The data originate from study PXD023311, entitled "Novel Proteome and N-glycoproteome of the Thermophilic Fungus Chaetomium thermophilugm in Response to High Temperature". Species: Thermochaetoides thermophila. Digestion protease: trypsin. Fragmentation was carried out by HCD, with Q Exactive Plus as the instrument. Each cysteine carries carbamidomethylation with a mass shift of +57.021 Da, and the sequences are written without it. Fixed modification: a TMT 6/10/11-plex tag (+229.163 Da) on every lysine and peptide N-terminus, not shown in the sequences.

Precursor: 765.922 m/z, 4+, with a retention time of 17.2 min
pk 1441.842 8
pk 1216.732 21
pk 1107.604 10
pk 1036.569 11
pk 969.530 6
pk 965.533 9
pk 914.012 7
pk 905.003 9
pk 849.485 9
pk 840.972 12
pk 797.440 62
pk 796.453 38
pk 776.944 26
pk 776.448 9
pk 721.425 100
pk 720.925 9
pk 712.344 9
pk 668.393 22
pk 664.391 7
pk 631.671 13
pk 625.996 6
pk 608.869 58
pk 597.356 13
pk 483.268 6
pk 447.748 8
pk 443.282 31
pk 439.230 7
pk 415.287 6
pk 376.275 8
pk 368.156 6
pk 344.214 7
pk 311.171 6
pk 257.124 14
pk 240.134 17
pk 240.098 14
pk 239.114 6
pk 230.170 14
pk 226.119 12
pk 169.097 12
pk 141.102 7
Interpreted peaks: 376.275 = y1 +K; 1216.732 = y6; 608.869 = y6²⁺; 1441.842 = y8 +PQ; 721.425 = y8²⁺; 849.485 = y10²⁺ +QQ; 344.214 = b1 +N; 443.282 = b2 +V; 597.356 = b4 +PG; 668.393 = b5 +A; 797.440 = b6 +Q[+0.9840]; 965.533 = b8 +PA; 1036.569 = b9 +A; 1107.604 = b10 +A; 664.391 = y7-NH3²⁺; 776.448 = y9-H2O²⁺; 776.944 = y9-NH3²⁺; 840.972 = y10-NH3²⁺; 905.003 = y11-NH3²⁺; 415.287 = a2; 141.102 = internal-PA-CO; 169.097 = internal-PA; 226.119 = internal-QP; 240.134 = internal-PAA; 257.124 = internal-QQ; 311.171 = internal-PAAA; 439.230 = internal-PAAAQ; 230.170 = intact tag
Peptide: NVPGAQ[+0.9840]PAAAQQQQPQPEEQKK [95%]
Modifications: deamidation on Q6 | Calculated mass: 3059.6608 Da | Intensity explained: 80% | Cleavages seen: 12 of 21 | Protein: Dolichyl-phosphate-mannose--protein mannosyltransferase (CTHT_0008630, G0S039) | Precursor neutral mass: 3059.659 Da | Residues whose order the peaks leave open: P3-G4, P7-A8, P15-Q16, P17-K21